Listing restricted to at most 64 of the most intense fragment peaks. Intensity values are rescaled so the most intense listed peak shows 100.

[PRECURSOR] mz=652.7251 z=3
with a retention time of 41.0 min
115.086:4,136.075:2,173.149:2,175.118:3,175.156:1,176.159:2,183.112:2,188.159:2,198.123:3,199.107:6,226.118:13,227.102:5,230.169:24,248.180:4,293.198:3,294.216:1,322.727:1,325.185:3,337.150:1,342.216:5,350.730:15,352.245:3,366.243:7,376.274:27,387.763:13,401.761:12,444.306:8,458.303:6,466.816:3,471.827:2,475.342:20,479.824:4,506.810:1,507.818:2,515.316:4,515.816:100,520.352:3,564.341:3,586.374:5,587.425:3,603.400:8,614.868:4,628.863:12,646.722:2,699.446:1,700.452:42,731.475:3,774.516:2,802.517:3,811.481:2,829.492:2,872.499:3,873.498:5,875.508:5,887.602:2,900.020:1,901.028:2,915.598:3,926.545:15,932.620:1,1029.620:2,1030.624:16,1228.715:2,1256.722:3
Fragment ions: 376.274 [y1 +K(+229.16)]; 475.342 [y2 +V]; 603.400 [y3 +Q]; 700.452 [y4 +P]; 350.730 [y4^2]; 829.492 [y5 +E]; 926.545 [y6 +P]; 587.425 [b1 +(+229.16)-K(+229.16)]; 294.216 [b1^2]; 322.727 [b2^2 +G]; 731.475 [b3 +S]; 366.243 [b3^2]; 802.517 [b4 +A]; 401.761 [b4^2]; 915.598 [b5 +L]; 458.303 [b5^2]; 1030.624 [b6 +D]; 515.816 [b6^2]; 564.341 [b7^2 +P]; 1256.722 [b8 +E]; 628.863 [b8^2]; 586.374 [y3-NH3]; 342.216 [y4-NH3^2]; 811.481 [y5-H2O]; 506.810 [b6-H2O^2]; 774.516 [a4]; 887.602 [a5]; 646.722 [parent-H2O^3]; 198.123 [int(PQ-CO)]; 199.107 [int(PE-CO)]; 226.118 [int(PQ)]; 227.102 [int(PE)]; 325.185 [int(PQV)]; 230.169 [cleaved tag]
Potential peptides:
* (+229.16)-K(+229.16)GSALDPEPQVK(+229.16), very high, 99%
Molecular formula: C79[13C]12H153N18[15N]3O25
Matched intensity: 80%
Cleavages seen: 11 of 11
Neutral mass: 1955.153 Da
Order not shown by the fragments: none

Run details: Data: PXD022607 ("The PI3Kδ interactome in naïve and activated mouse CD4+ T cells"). The sample derives from Mus musculus. Recorded for this sample: material: CD4+ T cell blasts; extract: streptavidin affinity purification; mixed: p110δ-AviTag vs control pull-down, unstimulated vs TCR-stimulated. Cleavage enzyme: trypsin. These are HCD spectra acquired on Q Exactive Plus.